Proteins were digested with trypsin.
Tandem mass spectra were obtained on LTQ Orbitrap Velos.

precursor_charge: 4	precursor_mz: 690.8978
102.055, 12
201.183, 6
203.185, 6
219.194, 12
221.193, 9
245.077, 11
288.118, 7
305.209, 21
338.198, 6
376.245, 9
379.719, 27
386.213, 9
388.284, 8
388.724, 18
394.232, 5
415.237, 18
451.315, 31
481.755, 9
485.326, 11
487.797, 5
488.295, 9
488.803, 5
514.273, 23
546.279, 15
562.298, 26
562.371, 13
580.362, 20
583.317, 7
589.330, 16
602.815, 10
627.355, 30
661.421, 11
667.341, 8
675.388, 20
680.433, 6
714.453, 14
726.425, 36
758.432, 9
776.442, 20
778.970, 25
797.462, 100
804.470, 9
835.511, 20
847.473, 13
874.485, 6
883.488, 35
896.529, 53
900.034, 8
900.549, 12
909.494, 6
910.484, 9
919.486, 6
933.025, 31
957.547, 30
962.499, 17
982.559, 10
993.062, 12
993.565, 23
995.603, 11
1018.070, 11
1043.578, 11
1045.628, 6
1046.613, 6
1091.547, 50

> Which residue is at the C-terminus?
It is arginine (R).

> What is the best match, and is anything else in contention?
  (+304.21)-AGELTADEIEK(+304.21)VVAVIQNPR	99%

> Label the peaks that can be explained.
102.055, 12 [immonium E]
201.183, 6 [?]
203.185, 6 [?]
219.194, 12 [?]
221.193, 9 [?]
245.077, 11 [internal DE]
288.118, 7 [internal TAD]
305.209, 21 [cleaved tag]
338.198, 6 [?]
376.245, 9 [b1]
379.719, 27 [?]
386.213, 9 [y3]
388.284, 8 [?]
388.724, 18 [?]
394.232, 5 [?]
415.237, 18 [?]
451.315, 31 [?]
481.755, 9 [?]
485.326, 11 [?]
487.797, 5 [?]
488.295, 9 [?]
488.803, 5 [?]
514.273, 23 [y4]
546.279, 15 [?]
562.298, 26 [?]
562.371, 13 [?]
580.362, 20 [?]
583.317, 7 [?]
589.330, 16 [?]
602.815, 10 [?]
627.355, 30 [y5]
661.421, 11 [?]
667.341, 8 [?]
675.388, 20 [b4]
680.433, 6 [?]
714.453, 14 [y10^2+]
726.425, 36 [y6]
758.432, 9 [b5-H2O]
776.442, 20 [b5]
778.970, 25 [y11^2+]
797.462, 100 [y7]
804.470, 9 [internal EIEK(+304.21)]
835.511, 20 [y12^2+]
847.473, 13 [b6]
874.485, 6 [b11-H2O^2+]
883.488, 35 [b11^2+]
896.529, 53 [y8]
900.034, 8 [y13^2+]
900.549, 12 [?]
909.494, 6 [?]
910.484, 9 [?]
919.486, 6 [?]
933.025, 31 [b12^2+]
957.547, 30 [y14^2+]
962.499, 17 [b7]
982.559, 10 [b13^2+]
993.062, 12 [y15^2+]
993.565, 23 [y15^2+ isotope]
995.603, 11 [y9]
1018.070, 11 [b14^2+]
1043.578, 11 [y16^2+]
1045.628, 6 [?]
1046.613, 6 [?]
1091.547, 50 [b8]